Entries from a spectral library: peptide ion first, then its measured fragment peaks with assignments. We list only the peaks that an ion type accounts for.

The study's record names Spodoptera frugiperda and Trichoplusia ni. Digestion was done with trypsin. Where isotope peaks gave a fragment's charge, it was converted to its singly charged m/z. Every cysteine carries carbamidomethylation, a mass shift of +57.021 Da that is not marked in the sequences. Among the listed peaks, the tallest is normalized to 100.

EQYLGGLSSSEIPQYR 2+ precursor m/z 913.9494
136.0758(60) [imm(Y)]
175.1192(19) [y1]
215.1391(5) [int. EI-CO]
226.1187(9) [int. PQ]
228.1344(6) [int. LGG]
240.0980(38) [b2-H2O]
241.0820(7) [b2-NH3]
243.1334(4) [int. EI]
249.1600(9) [int. YL-CO]
258.1088(56) [b2]
277.1534(6) [int. YL]
292.1291(5) [int. QY]
321.1565(3) [y2-NH3]
338.1814(5) [y2]
389.1848(3) [int. PQY]
391.1981(4) [int. YLGG]
403.1612(40) [b3-H2O]
421.1717(19) [b3]
466.2401(3) [y3]
516.2454(7) [b4-H2O]
546.2663(22) [y4-NH3]
563.2939(100) [y4]
573.2629(8) [b5-H2O]
630.2852(10) [b6-H2O]
676.3787(23) [y5]
743.3711(3) [b7-H2O]
805.4230(7) [y6]
892.4508(16) [y7]
979.4847(27) [y8]
1048.5074(5) [y9-H2O]
1066.5168(60) [y9]
1179.6027(13) [y10]
1236.6222(27) [y11]
1293.6439(89) [y12]
1406.7286(28) [y13]
1569.7898(13) [y14]
Estimated confidence: 0.99